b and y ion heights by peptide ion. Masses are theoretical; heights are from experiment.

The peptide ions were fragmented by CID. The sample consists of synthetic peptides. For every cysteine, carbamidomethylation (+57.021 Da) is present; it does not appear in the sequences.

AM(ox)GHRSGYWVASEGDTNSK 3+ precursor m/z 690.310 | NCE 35
581.267, 100 <b10²⁺>
616.785, 99 <b11²⁺>
908.396, 62 <y9>
837.358, 52 <y8>
531.732, 42 <b9²⁺>
621.284, 34 <y6>
724.822, 34 <b13²⁺>
660.301, 27 <b12²⁺>
925.924, 18 <y17²⁺>
750.326, 16 <y7>
1007.464, 13 <y10>
876.378, 12 <b8>
810.847, 10 <b15²⁺>
597.275, 9 <y11²⁺>
678.807, 9 <y12²⁺>
753.333, 9 <b14²⁺>
918.392, 8 <b17²⁺>
564.262, 7 <y5>
961.908, 6 <b18²⁺>
1062.457, 6 <b9>
897.414, 5 <y16²⁺>
438.693, 4 <b8²⁺>
449.235, 4 <y4>
656.293, 4 <b6>
1161.526, 4 <b10>
504.236, 3 <y10²⁺>
569.261, 3 <b5>
234.145, 2 <y2>
276.101, 2 <b3>
375.667, 2 <y7²⁺>
413.160, 2 <b4>
419.183, 2 <y8²⁺>
707.318, 2 <y13²⁺>
861.370, 2 <b16²⁺>
999.442, 2 <y18²⁺>
1193.543, 2 <y11>
1232.563, 2 <b11>
285.134, 1 <b5²⁺>
328.650, 1 <b6²⁺>
348.188, 1 <y3>
357.161, 1 <b7²⁺>
454.701, 1 <y9²⁺>
713.315, 1 <b7>

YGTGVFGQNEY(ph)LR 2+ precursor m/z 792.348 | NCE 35
1106.467, 100 <y8>
959.398, 76 <y7>
774.318, 59 <y5>
682.320, 20 <b7>
531.233, 11 <y3>
478.230, 9 <b5>
553.737, 9 <y8²⁺>
631.782, 8 <y10²⁺>
625.298, 7 <b6>
660.275, 7 <y4>
1205.535, 7 <y9>
1262.557, 6 <y10>
710.816, 5 <y12²⁺>
322.140, 4 <b3>
1409.577, 4 <b12>
288.203, 3 <y2>
924.421, 3 <b9>
1053.464, 3 <b10>
1296.493, 3 <b11>
603.271, 2 <y9²⁺>
810.378, 2 <b8>
379.161, 1 <b4>

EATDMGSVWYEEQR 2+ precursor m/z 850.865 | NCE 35
910.405, 100 <y6>
724.326, 54 <y5>
1153.527, 38 <y9>
561.263, 25 <y4>
791.324, 24 <b8>
1009.474, 20 <y7>
750.825, 16 <y12²⁺>
977.403, 14 <b9>
1096.506, 13 <y8>
432.220, 10 <y3>
1284.568, 9 <y10>
548.202, 7 <b5>
692.256, 7 <b7>
1140.467, 7 <b10>
1269.509, 7 <b11>
1399.595, 6 <y11>
303.178, 4 <y2>
605.224, 4 <b6>
642.788, 4 <y10²⁺>
700.301, 3 <y11²⁺>
1398.552, 3 <b12>
1526.610, 3 <b13>
417.162, 2 <b4>
548.757, 2 <y8²⁺>
786.343, 2 <y13²⁺>